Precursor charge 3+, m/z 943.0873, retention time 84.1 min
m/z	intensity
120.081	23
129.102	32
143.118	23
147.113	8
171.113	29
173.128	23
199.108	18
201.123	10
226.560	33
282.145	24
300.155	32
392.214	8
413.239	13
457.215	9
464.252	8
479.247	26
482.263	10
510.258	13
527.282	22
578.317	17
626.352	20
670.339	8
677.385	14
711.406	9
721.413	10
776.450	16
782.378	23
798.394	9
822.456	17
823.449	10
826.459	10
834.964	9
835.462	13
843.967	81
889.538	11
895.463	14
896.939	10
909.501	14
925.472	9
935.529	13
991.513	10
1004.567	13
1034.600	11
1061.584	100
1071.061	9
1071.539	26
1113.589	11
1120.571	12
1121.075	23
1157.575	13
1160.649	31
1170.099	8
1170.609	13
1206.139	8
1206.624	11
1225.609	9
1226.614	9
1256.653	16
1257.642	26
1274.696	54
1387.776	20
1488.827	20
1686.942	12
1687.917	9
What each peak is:
147.113	y1+ +K
721.413	y7+
822.456	y8+ +T
909.501	y9+ +S
1113.589	y11+ +GF
1257.642	y13+ +GS
457.215	b4+
129.102	y1-H2O+
120.081	imm. F
Suggested sequence: ENGRPGC[Carbamidomethyl]FFC[Carbamidomethyl]DETGSGFSTFAGLSVK [90%]
Modifications: carbamidomethylation on C7 and carbamidomethylation on C10 | Error: +0.8 ppm | Bond coverage: 7 of 25 | Neutral mass: 2826.240 Da
Another precursor seems to contribute: SIPTTLNVGDIVVVSGSTK [z=2] - b2+ 201.123, y4+ 392.214, y5+ 479.247, y7+ 677.385, y8+ 776.450, b8+ 826.459, y9+ 889.538, y11+ 1061.584, y12+ 1160.649, y13+ 1274.696, y14+ 1387.776, y15+ 1488.827

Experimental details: Biological source: Fervidobacterium pennivorans DSM 9078. Experimental condition: strain: DSM 9078; genome: CP003260. Digestion protease: trypsin. The instrument was Orbitrap Exploris 480.